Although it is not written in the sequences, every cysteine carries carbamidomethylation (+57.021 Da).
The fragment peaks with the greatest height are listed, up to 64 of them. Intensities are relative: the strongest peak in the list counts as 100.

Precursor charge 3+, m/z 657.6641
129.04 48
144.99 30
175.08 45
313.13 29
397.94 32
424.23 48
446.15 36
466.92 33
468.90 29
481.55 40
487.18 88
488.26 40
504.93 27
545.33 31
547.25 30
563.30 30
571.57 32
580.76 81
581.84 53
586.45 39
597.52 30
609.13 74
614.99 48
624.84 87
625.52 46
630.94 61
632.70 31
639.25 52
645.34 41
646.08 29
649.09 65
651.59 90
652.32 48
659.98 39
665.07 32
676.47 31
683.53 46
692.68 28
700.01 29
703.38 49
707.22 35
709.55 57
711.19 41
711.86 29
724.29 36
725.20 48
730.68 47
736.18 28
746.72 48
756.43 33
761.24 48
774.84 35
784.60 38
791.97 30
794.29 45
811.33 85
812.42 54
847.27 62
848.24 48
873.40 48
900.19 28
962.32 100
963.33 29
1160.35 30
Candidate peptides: {"KPAAQEVSPTN(deam)GSSEPSKR": "possible, 40%"}
Observed mass: 1969.970 Da
Assigned peaks: {"y1 +R": 175.08, "y4 +PSK": 487.18, "y6 +SE": 703.38, "y8 +GS": 847.27, "y9 +N(deam)": 962.32, "y9^2+": 481.55, "y11 +PT": 1160.35, "y11^2+": 580.76, "y17^2+": 873.40, "b6^2+": 313.13, "b7 +V": 724.29, "b8 +S": 811.33, "b10^2+ +PT": 504.93, "prec-18^3+": 651.59, "b8 13C": 812.42, "y9 13C": 963.33}

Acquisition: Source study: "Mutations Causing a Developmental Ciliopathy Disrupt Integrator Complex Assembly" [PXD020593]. Organisms in this study: Drosophila melanogaster and Homo sapiens. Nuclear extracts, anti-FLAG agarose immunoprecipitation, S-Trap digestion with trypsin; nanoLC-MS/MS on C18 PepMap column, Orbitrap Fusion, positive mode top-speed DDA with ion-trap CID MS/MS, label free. Digestion was done with trypsin. The instrument was Orbitrap Fusion. The fragment scans are low resolution (about ±0.5 m/z).